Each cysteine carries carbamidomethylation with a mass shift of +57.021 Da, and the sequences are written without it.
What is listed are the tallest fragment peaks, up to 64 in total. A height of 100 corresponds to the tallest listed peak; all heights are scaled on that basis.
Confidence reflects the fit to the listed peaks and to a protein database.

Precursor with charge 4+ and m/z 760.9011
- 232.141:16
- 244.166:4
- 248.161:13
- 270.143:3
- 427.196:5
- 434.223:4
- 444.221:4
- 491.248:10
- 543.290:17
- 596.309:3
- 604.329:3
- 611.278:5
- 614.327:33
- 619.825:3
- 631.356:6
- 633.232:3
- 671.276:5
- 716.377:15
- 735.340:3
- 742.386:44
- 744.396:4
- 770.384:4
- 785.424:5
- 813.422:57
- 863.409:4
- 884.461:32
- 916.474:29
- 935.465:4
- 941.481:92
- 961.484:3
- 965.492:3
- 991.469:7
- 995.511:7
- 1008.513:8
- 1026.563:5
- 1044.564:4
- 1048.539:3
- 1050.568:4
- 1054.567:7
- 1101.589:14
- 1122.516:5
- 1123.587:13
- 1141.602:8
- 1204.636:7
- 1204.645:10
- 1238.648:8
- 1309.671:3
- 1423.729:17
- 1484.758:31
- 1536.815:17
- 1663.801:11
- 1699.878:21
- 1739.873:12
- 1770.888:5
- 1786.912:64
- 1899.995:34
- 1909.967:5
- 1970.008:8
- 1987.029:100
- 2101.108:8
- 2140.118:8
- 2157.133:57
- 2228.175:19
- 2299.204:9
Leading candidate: RLDSAAQAAGISLSYINAHGKPQSIGADTK
How sure: 0.99
Mods: none; Precursor mass error: +0.5 ppm; Intensity explained: 79%; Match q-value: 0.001
What each peak is:
248.161 → y2
434.223 → y4
491.248 → y5
543.290 → b5
596.309 → y17 3+
604.329 → y6
614.327 → b6
619.825 → y12 2+
742.386 → b7
785.424 → a8
813.422 → b8
884.461 → b9
916.474 → y9
941.481 → b10
965.492 → b29 3+
1026.563 → y10-H2O
1044.564 → y10
1050.568 → y20 2+
1054.567 → b11
1101.589 → y11
1123.587 → b12-H2O
1141.602 → b12
1238.648 → y12
1423.729 → y14
1536.815 → y15
1699.878 → y16
1786.912 → y17
1899.995 → y18
1970.008 → y19-NH3
1987.029 → y19
2140.118 → y21-NH3
2157.133 → y21
2228.175 → y22
2299.204 → y23

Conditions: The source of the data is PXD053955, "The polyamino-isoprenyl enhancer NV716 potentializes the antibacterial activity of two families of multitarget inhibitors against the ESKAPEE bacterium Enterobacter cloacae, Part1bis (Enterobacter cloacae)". The sample material stems from Enterobacter cloacae. Sample conditions: strain: ATCC 23355; material: cell lysate; extract: streptavidin enrichment of click-labelled proteins. The enzyme used for digestion was trypsin. Run on Q Exactive Plus. Processing: isotope clusters collapsed and converted to charge 1; other peaks left as measured.